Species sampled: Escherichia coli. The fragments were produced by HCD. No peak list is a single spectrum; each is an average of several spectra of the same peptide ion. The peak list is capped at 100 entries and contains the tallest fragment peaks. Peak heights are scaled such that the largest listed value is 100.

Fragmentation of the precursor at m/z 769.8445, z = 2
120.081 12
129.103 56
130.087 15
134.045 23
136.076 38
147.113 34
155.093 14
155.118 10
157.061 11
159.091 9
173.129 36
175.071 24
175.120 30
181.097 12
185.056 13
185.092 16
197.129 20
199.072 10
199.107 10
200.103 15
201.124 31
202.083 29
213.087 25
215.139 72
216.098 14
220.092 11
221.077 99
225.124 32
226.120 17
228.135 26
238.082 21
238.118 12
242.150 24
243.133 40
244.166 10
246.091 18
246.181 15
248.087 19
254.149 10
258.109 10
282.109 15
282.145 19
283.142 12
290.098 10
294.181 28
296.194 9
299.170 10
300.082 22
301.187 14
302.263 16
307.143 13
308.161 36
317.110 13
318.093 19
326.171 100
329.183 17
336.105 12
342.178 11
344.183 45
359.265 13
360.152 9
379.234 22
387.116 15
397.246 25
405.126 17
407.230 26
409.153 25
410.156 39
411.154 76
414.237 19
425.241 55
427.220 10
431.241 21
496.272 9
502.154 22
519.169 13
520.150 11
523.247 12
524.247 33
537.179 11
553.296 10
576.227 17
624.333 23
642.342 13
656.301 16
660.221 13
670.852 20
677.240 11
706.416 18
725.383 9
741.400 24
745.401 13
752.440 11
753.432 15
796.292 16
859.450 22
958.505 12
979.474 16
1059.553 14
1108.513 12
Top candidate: ELTVQATTGTNSDSD
Match confidence: very high
Monoisotopic mass: 1537.6744 Da
Residues the ladder does not order: E1-L2, V4-A6, T8-T10, N11-S12
Explained peaks: [(134.05, "y1"), (215.14, "a2"), (221.08, "y2"), (225.12, "b2-18"), (243.13, "b2"), (290.10, "SDS internal"), (299.17, "VQA internal"), (317.11, "NSD internal"), (318.09, "y3-18"), (326.17, "b3-18"), (329.18, "TVQ internal"), (336.11, "y3"), (344.18, "b3"), (360.15, "GTNS internal"), (405.13, "y4-18"), (425.24, "b4-18"), (519.17, "y5-18"), (520.15, "y5-17"), (537.18, "y5"), (553.30, "b5-18"), (624.33, "b6-18"), (642.34, "b6"), (677.24, "y7-18"), (725.38, "b7-18"), (796.29, "y8")]